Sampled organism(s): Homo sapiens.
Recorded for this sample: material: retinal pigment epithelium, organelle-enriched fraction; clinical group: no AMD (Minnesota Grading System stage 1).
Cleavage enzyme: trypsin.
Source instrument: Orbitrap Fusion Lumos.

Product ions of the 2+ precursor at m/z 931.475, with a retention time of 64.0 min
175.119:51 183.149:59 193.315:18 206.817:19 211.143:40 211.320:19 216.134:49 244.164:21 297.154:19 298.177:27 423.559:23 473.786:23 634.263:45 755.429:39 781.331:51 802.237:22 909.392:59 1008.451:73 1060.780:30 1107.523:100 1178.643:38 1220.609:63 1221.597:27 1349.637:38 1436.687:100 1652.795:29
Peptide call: PISKSEIVVQFPC[Carbamidomethyl]SDR
Estimated confidence: 99%
Modifications: carbamidomethylation on C13; Chemical formula: C81H132N22O26S; Calculated mass: 1860.9404 Da; Matched intensity: 73%; Cleavages seen: 11 of 15; Protein match: Retinoid isomerohydrolase (RPE65, Q16518); Organism: Homo sapiens; Residues whose order the peaks leave open: P1-I2, P12-D15
Assigned peaks:
175.119 51 y1
183.149 59 a2
193.315 18 n/a
206.817 19 n/a
211.143 40 b2
211.320 19 n/a
216.134 49 SK internal
244.164 21 n/a
297.154 19 n/a
298.177 27 b3
423.559 23 n/a
473.786 23 n/a
634.263 45 y5
755.429 39 b7
781.331 51 y6
802.237 22 n/a
909.392 59 y7
1008.451 73 y8
1060.780 30 n/a
1107.523 100 y9
1178.643 38 n/a
1220.609 63 y10
1221.597 27 n/a
1349.637 38 y11
1436.687 100 y12
1652.795 29 n/a